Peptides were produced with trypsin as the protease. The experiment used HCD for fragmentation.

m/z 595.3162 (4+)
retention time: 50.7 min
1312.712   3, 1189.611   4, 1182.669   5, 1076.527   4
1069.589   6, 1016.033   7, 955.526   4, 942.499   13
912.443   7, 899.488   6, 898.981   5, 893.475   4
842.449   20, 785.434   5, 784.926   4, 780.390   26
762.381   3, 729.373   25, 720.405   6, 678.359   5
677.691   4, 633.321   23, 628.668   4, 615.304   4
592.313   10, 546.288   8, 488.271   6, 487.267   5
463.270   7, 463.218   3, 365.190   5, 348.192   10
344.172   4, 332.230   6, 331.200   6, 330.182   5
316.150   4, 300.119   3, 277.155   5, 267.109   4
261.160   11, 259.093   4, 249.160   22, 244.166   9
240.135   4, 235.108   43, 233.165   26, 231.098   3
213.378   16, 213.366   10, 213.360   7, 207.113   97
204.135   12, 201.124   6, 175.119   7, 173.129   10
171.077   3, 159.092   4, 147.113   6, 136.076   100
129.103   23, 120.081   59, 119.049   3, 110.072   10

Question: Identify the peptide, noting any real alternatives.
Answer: AYIFSIDEKELNILHEMKGK
Certainty: firm

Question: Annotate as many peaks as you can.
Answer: 110.072: immonium H; 120.081: immonium F; 129.103: y1-H2O; 136.076: immonium Y; 147.113: y1; 173.129: int(SI-CO); 201.124: int(SI); 204.135: y2; 207.113: a2; 233.165: int(IF-CO); 235.108: b2; 249.160: int(YI-CO); 261.160: int(IF); 267.109: int(HE); 277.155: int(YI); 316.150: int(SID); 330.182: b3-H2O; 332.230: y3; 348.192: b3; 365.190: y6++; 463.218: int(FSID); 463.270: y4; 592.313: y5; 628.668: y16+++; 677.691: y17+++; 720.405: y12++; 729.373: y6; 784.926: y13++; 785.434: y13++ iso1; 842.449: y7; 898.981: y15++; 899.488: y15++ iso1; 942.499: y16++; 1016.033: y17++; 1069.589: y9; 1182.669: y10
Likely interfering peptide: SGQSALYDALFSSQSPK, charge 3, m/z 595.96; its peaks: 244.166: y2; 331.200: y3; 546.288: y5; 633.321: y6; 780.390: y7; 893.475: y8